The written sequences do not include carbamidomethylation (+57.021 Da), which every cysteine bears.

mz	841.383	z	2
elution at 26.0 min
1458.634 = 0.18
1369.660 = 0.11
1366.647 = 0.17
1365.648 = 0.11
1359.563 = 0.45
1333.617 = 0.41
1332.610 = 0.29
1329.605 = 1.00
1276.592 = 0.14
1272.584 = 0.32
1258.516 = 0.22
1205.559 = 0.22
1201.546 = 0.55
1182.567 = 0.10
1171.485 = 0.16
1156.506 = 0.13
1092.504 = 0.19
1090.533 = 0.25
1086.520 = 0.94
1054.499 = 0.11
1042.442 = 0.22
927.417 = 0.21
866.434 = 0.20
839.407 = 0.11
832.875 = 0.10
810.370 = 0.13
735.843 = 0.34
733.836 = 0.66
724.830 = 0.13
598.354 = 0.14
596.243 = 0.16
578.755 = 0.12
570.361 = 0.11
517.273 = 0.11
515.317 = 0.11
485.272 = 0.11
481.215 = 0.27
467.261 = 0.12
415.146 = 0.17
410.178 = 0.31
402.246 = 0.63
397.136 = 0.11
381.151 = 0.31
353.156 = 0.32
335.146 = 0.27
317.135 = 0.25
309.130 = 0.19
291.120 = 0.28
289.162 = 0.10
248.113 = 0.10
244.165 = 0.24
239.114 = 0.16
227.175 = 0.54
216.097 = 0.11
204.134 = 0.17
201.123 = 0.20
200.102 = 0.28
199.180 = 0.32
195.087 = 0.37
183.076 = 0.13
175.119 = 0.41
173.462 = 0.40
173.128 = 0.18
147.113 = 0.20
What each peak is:
mz,ion
175.119,y1+
289.162,y2+
402.246,y3+
517.273,y4+
866.434,y7+
1086.520,y9+
1201.546,y10+
1272.584,y11+
1329.605,y12+
733.836,y13++
216.097,b2+
353.156,b3+
410.178,b4+
481.215,b5+
596.243,b6+
724.830,y13-H2O++
335.146,b3-H2O+
832.875,precursor-NH3++
195.087,int. HG
239.114,int. TH
381.151,int. HGAN[Deamidated]
Sequence: NTHGAN[Deamidated]GYSYVDLNR - firm
PTMs: deamidation on N6
Chemical formula: C71H104N22O26
Monoisotopic mass: 1680.7492 Da
Backbone bonds with an ion: 10 of 14
Observed mass: 1680.751 Da
Residues whose order the peaks leave open: N1-T2, G7-Y8, S9-V11

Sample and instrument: The protease here was trypsin. Instrument: Orbitrap Fusion, HCD.